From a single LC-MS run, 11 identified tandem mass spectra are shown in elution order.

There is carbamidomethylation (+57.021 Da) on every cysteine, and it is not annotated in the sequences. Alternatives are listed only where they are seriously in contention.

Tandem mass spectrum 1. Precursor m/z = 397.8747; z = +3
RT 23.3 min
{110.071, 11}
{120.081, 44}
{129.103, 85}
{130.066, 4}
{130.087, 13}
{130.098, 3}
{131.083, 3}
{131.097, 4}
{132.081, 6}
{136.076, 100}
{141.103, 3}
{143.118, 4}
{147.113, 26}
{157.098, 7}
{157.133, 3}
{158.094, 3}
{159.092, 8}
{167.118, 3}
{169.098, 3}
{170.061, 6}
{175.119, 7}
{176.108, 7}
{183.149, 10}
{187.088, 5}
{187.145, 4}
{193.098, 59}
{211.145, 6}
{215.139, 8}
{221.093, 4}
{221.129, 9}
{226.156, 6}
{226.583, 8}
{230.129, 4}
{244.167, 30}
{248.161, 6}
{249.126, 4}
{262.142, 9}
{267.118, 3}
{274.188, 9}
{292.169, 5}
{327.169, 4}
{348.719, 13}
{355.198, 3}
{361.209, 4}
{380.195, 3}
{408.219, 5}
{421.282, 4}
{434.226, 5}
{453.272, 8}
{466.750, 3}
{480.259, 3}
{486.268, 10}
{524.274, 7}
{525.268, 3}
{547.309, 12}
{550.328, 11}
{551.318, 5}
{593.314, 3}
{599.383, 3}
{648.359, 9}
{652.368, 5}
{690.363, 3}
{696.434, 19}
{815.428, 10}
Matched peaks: y(1) 147.113; y(2) 262.142; y(3) 361.209; y(4) 524.274; y(5) 652.368; y(6) 815.428; y(6)^2+ 408.219; y(8)^2+ 486.268; b(2) 221.093; y(1)-H2O 129.103; y(1)-NH3 130.087; a(2) 193.098; Imm-Y 136.076
Sequence: GYGVYKYVDK
Estimated probability: 99%
Precursor mass error: +4.3 ppm

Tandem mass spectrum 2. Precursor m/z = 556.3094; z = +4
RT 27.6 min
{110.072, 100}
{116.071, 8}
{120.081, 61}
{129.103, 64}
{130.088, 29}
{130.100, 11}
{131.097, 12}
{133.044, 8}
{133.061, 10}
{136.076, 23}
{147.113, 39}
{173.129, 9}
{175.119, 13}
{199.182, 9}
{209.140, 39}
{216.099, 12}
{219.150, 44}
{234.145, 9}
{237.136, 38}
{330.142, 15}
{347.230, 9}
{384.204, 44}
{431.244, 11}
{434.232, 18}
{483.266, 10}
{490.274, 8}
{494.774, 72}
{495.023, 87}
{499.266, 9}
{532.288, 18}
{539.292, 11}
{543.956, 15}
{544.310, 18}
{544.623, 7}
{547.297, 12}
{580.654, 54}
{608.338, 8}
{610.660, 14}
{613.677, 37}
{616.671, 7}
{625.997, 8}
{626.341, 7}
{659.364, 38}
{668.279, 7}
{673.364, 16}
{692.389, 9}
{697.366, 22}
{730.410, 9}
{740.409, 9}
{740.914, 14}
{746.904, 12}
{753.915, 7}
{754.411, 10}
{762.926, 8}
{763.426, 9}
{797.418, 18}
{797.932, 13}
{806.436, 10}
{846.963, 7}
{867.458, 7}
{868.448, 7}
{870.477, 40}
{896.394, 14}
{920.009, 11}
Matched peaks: y(1) 147.113; y(2) 234.145; y(3) 347.230; y(14)^2+ 762.926; y(17)^2+ 870.477; y(17)^3+ 580.654; y(18)^2+ 920.009; y(18)^3+ 613.677; y(19)^3+ 659.364; y(19)^4+ 494.774; y(20)^3+ 692.389; b(3) 384.204; b(4) 483.266; b(18)^3+ 625.997; y(1)-H2O 129.103; y(1)-NH3 130.088; y(9)-NH3^2+ 499.266; y(14)-NH3^2+ 754.411; b(11)-H2O^2+ 547.297; a(2) 219.150; int(VH-CO) 209.140; int(GSA) 216.099; int(VH) 237.136; Imm-H 110.072; Imm-F 120.081; y(19)^4+ isotope 495.023; y(14)^2+ isotope 763.426
Sequence: FVHVGSAGVTRPERPGLDLSK
Estimated probability: 90%
Precursor mass error: +5.3 ppm

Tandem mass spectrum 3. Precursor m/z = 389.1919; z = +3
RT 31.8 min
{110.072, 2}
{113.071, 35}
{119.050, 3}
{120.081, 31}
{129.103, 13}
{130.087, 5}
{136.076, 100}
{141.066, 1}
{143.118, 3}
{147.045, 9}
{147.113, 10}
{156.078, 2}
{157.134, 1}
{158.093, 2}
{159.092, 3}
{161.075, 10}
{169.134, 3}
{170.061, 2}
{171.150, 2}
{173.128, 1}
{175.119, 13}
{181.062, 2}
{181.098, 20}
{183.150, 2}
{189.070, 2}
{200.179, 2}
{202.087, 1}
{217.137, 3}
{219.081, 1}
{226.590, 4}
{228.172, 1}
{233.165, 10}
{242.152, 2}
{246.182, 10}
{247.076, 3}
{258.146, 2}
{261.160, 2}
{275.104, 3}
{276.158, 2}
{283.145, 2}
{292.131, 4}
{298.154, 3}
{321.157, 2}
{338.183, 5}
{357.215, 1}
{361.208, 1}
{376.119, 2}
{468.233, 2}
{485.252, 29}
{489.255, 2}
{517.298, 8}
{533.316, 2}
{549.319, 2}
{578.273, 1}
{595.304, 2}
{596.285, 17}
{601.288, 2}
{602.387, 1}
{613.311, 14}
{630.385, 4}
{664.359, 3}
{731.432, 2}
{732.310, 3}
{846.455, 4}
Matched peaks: y(1) 147.113; y(2) 246.182; y(3) 361.208; y(5) 602.387; y(6) 731.432; y(7) 846.455; y(8)^2+ 489.255; b(2) 189.070; y(1)-H2O 129.103; y(1)-NH3 130.087; y(2)-H2O 228.172; y(6)-H2O^2+ 357.215; a(2) 161.075
Sequence: GMMDELKDVK
Estimated probability: 90%
Precursor mass error: +1.7 ppm

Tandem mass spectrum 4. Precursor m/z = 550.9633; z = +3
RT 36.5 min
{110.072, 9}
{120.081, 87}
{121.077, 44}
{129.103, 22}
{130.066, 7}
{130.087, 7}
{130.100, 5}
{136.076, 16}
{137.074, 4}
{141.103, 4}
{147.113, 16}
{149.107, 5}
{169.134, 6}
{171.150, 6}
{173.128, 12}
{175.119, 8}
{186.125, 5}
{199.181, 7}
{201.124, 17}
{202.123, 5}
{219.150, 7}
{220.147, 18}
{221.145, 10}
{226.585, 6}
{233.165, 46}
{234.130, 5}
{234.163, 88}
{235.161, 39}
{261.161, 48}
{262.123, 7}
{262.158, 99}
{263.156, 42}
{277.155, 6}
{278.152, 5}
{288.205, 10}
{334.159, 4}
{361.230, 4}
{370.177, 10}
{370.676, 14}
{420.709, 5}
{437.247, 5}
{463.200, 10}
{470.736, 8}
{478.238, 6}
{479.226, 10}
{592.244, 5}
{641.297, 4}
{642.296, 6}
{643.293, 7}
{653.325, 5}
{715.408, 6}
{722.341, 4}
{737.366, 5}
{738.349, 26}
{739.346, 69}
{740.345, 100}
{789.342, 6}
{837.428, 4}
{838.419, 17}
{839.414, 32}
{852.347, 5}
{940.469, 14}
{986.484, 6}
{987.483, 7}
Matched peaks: y(1) 175.119; y(5) 653.325; y(6) 740.345; y(6)^2+ 370.676; y(7) 839.414; b(2) 186.125; b(7) 715.408; y(6)-H2O 722.341; Imm-Y 136.076
Sequence: KGEILSSPVSDSLYR
Estimated probability: 90%
Precursor mass error: +3.4 ppm

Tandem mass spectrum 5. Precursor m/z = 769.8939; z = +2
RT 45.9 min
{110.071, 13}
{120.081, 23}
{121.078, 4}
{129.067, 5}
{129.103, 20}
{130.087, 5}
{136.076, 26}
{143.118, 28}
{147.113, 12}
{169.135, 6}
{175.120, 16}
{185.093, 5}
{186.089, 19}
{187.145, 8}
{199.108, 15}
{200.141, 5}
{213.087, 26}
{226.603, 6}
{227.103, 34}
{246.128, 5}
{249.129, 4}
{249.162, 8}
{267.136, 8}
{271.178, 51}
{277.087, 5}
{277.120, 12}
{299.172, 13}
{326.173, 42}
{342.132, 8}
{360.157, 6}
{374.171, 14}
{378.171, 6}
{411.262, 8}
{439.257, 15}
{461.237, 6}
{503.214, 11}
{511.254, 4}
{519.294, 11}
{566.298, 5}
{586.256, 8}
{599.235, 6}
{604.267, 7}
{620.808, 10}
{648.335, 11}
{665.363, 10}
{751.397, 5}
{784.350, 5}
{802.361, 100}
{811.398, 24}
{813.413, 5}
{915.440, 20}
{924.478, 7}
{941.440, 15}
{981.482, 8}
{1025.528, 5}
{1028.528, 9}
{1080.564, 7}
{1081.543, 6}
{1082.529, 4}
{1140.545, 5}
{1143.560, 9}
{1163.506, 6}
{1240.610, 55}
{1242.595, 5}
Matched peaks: y(1) 147.113; y(4) 461.237; y(7) 802.361; y(8) 915.440; y(9) 1028.528; y(10) 1143.560; y(11) 1240.610; y(11)^2+ 620.808; b(2) 129.067; b(3) 186.089; b(4) 299.172; b(6) 511.254; y(1)-H2O 129.103; y(1)-NH3 130.087; y(7)-H2O 784.350; a(4) 271.178; int(IPD) 326.173; int(PED) 342.132; int(IPDI) 439.257; int(PEDQE) 599.235
Sequence: AGGIPDIIPEDQEGK
Estimated probability: 99%
Precursor mass error: +7.0 ppm

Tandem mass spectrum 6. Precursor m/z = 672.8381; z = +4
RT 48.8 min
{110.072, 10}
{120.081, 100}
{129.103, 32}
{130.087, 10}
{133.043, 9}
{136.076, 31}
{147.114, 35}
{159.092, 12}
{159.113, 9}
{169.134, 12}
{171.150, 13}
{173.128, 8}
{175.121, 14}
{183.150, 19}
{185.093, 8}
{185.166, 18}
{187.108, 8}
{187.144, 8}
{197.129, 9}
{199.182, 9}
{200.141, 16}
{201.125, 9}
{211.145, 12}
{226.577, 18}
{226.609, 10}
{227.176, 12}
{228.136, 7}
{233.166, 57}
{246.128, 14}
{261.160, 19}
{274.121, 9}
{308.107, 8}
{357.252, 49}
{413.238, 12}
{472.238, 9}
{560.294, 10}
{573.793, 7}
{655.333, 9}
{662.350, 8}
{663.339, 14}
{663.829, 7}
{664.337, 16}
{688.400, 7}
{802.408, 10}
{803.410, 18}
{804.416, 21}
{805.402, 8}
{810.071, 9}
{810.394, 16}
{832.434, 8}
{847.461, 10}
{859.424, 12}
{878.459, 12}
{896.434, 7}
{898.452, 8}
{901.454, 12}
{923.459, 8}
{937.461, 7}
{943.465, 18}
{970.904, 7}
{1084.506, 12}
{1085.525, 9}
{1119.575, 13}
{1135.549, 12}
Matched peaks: y(1) 147.114; y(3) 357.252; y(6) 688.400; y(16)^2+ 937.461; y(21)^3+ 810.071; b(2) 261.160; b(21)^3+ 810.394; y(1)-H2O 129.103; y(1)-NH3 130.087; b(8)-H2O 896.434; a(2) 233.166; Imm-H 110.072; Imm-F 120.081; Imm-C(cam) 133.043
Sequence: LFCISGHVNKPCTVEEEMSIPLK
Estimated probability: 90%
Precursor mass error: +4.2 ppm

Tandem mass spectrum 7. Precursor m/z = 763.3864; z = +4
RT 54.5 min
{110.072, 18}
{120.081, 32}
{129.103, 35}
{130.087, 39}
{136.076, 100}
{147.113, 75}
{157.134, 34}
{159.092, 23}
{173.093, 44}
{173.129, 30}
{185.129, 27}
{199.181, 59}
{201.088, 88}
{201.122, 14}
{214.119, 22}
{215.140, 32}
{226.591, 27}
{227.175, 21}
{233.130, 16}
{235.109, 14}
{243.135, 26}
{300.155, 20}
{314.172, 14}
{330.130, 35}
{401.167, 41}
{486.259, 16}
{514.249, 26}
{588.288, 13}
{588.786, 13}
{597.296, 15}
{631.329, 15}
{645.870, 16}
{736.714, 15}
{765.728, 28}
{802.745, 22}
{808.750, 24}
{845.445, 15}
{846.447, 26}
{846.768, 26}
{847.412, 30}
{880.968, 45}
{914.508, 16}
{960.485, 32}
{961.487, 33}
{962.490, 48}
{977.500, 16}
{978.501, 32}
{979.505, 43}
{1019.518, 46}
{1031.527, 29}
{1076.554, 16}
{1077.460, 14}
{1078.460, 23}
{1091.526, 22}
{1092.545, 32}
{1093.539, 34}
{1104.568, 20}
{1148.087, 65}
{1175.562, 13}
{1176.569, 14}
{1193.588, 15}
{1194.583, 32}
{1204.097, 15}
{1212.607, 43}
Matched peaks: y(1) 147.113; y(5) 597.296; y(15)^2+ 845.445; y(16)^2+ 880.968; y(17)^2+ 962.490; y(18)^2+ 1019.518; y(20)^2+ 1104.568; y(20)^3+ 736.714; y(21)^2+ 1148.087; y(21)^3+ 765.728; y(22)^2+ 1212.607; y(22)^3+ 808.750; y(23)^3+ 846.447; b(2) 201.088; b(3) 330.130; b(4) 401.167; b(5) 514.249; y(1)-H2O 129.103; y(1)-NH3 130.087; y(8)-H2O 961.487; y(22)-NH3^2+ 1204.097; b(21)-NH3^2+ 1092.545; a(2) 173.093; a(5) 486.259; int(AL-CO) 157.134; int(AL) 185.129; int(LI-CO) 199.181; int(IE-CO) 215.140; int(LI) 227.175; int(YA) 235.109; int(IE) 243.135; int(EAL) 314.172; Imm-Y 136.076
Sequence: AEEALIESGLNYAIVRPGGMERPTDAYK
Estimated probability: 90%
Precursor mass error: -0.5 ppm

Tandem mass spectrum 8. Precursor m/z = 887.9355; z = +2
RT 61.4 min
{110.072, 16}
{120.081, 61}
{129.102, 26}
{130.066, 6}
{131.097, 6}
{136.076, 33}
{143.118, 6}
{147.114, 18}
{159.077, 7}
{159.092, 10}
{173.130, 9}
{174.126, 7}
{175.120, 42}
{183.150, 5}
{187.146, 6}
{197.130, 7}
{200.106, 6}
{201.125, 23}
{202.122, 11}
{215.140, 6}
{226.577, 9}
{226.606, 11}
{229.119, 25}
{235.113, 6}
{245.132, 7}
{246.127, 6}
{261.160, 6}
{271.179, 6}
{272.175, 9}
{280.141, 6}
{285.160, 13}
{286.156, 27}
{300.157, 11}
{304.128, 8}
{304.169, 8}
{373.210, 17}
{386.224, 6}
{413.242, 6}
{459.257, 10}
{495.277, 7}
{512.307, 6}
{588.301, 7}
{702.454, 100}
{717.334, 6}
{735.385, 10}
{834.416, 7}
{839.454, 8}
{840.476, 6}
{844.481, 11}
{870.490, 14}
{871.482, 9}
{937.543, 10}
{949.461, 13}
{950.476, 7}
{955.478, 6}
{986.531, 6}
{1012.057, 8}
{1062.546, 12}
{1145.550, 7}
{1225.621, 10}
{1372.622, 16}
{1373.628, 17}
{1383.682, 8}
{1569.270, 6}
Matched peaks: y(1) 147.114; y(3) 373.210; y(5) 588.301; y(8) 949.461; y(9) 1062.546; y(10) 1225.621; y(12) 1383.682; b(2) 229.119; y(1)-H2O 129.102; a(2) 201.125; Imm-F 120.081; Imm-Y 136.076
Sequence: VEYSAYLDVFSQPEK
Estimated probability: 99%
Precursor mass error: +5.8 ppm

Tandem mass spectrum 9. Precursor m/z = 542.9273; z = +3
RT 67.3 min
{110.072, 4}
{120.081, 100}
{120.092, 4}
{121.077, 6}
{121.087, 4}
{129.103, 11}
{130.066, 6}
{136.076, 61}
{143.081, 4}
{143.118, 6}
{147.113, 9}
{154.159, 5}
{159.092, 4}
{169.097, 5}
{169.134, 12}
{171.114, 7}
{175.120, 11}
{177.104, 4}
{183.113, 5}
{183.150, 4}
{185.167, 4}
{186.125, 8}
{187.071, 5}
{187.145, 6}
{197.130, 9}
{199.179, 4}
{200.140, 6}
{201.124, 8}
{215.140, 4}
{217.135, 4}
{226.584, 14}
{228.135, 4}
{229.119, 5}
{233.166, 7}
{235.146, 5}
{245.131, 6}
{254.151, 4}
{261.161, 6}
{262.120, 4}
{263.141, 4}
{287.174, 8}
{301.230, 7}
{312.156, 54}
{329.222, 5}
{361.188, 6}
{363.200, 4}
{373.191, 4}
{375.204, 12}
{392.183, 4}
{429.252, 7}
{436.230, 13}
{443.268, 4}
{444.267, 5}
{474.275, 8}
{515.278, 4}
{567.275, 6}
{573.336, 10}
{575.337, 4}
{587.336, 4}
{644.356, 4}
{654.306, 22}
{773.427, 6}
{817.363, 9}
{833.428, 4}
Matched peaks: y(1) 175.120; y(3) 436.230; y(4) 567.275; y(5) 654.306; y(6) 817.363; b(2) 263.141; b(3) 392.183; b(2)-H2O 245.131; a(2) 235.146; Imm-F 120.081; Imm-Y 136.076
Sequence: VYEVATFYSMFNR
Estimated probability: 99%
Precursor mass error: +3.2 ppm

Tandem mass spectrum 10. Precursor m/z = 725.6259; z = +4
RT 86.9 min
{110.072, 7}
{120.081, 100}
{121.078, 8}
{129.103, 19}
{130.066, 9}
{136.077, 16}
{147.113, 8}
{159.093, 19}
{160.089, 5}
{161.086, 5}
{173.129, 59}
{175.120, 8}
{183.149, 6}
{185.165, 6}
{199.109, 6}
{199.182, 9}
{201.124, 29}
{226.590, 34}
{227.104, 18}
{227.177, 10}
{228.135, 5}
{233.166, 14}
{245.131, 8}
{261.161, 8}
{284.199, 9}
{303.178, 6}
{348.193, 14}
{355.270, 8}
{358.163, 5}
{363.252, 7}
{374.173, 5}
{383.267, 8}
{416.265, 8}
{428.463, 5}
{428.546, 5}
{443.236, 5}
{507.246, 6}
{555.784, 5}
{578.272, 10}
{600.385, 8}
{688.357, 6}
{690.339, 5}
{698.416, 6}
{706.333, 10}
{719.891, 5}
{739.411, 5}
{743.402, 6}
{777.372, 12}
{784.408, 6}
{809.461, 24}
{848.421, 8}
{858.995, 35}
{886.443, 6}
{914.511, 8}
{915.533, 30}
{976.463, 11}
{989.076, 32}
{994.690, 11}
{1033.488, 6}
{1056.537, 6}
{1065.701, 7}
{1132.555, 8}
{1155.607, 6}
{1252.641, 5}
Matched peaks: y(1) 175.120; y(5) 578.272; y(6) 706.333; y(7) 777.372; y(8) 848.421; y(9) 976.463; y(11) 1132.555; b(2) 227.177; b(3) 284.199; b(4) 383.267; b(10) 1056.537; b(11) 1155.607; y(4)-CH4SO 443.236; y(8)-CH4SO 784.408; a(2) 199.182; a(4) 355.270
Sequence: ILGVPTSECVVIEDALAGVQAAQAANM[Oxidation]R
Estimated probability: 90%
Precursor mass error: +5.7 ppm

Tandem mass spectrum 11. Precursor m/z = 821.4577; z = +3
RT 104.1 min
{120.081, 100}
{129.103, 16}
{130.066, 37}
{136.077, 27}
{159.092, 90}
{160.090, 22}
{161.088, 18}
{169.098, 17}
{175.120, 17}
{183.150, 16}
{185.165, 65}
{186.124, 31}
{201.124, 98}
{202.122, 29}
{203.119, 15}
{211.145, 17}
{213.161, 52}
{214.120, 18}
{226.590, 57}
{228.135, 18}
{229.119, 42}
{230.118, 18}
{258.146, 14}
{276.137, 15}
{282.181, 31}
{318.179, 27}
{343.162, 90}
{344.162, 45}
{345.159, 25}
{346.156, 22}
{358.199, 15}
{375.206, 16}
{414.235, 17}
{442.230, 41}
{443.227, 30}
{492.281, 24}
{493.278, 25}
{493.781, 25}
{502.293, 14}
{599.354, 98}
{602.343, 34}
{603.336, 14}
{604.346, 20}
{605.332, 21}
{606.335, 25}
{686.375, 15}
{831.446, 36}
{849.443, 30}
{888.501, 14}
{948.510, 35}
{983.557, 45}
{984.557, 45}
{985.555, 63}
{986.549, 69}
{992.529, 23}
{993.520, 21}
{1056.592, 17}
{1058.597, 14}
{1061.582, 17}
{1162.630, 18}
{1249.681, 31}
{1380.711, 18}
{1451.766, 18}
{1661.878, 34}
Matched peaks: y(1) 175.120; y(5) 686.375; y(6) 849.443; y(7) 948.510; y(8) 1061.582; y(9) 1162.630; y(10) 1249.681; y(11) 1380.711; y(12) 1451.766; y(14) 1661.878; y(14)^2+ 831.446; b(2) 213.161; a(2) 185.165; int(GIS) 258.146; int(FAG) 276.137; int(PLA) 282.181; int(FIN) 375.206; Imm-F 120.081; Imm-Y 136.077
Sequence: VLFAGISLPLAMSTIVYFINHR
Estimated probability: 99%
Precursor mass error: -1.7 ppm

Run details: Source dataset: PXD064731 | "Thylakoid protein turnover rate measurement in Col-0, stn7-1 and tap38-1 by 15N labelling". Source organism: Arabidopsis thaliana. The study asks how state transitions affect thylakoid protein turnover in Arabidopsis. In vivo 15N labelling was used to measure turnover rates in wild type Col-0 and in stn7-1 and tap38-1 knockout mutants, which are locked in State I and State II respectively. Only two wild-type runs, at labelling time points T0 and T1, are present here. Recorded for this sample: strain: Col-0; genotype: wild type; treatment: 15N metabolic labelling. Digestion of the proteins employed trypsin. The fragmentation method was HCD, and the measurements were made on Orbitrap Exploris 240.